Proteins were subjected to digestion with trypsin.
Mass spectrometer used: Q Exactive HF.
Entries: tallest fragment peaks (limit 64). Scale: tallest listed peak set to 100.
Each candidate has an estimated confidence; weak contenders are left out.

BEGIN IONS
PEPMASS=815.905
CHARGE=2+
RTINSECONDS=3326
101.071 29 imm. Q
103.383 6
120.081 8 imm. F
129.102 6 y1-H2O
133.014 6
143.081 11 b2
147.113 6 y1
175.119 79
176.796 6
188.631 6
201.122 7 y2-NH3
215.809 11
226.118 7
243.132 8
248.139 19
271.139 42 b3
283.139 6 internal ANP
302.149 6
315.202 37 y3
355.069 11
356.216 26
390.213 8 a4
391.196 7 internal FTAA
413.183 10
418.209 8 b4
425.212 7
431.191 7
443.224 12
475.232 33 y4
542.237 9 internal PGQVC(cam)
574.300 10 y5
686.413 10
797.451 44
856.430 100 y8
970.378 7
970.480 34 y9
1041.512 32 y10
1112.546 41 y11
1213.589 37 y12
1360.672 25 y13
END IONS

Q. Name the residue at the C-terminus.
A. K (lysine).

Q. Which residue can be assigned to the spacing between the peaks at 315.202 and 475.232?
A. It works out to 160.030, which fits cysteine (C) with carbamidomethylation (residue mass 160.031).

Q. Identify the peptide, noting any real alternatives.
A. AAQFTAANPGQVC(cam)PAK (99%)

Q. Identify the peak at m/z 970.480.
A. The m/z 970.480 peak is y9, meaning the last 9 residues (NPGQVCPAK), charge 1+.

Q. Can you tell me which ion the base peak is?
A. The annotation at m/z 856.430 is y8, which stands for the last 8 residues (PGQVCPAK), charge 1+.

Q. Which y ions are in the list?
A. y1, y3, y4, y5, y8, y9, y10, y11, y12 and y13.

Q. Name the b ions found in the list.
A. b2, b3 and b4.